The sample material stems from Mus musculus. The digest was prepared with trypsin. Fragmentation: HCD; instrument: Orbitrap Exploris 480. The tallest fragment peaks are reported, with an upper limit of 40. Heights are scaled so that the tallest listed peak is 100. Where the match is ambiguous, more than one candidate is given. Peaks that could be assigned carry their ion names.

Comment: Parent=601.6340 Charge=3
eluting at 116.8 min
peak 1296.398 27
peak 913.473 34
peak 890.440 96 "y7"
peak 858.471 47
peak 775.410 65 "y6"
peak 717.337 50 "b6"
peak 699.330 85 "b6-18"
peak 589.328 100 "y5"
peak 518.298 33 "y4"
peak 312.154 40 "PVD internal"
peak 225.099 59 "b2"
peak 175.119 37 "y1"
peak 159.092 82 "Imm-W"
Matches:
1. SHPFFTPVDWAELTR (firm, 99%)
Formula: C85H119N21O23
Monoisotopic mass: 1801.8788 Da
Mass error: +0.8 ppm
Share of listed intensity explained: 86%
Bond coverage: 7 of 14
Protein match: Ribosomal protein S6 kinase delta-1 (Rps6kc1, Q8BLK9)
Precursor neutral mass: 1801.880 Da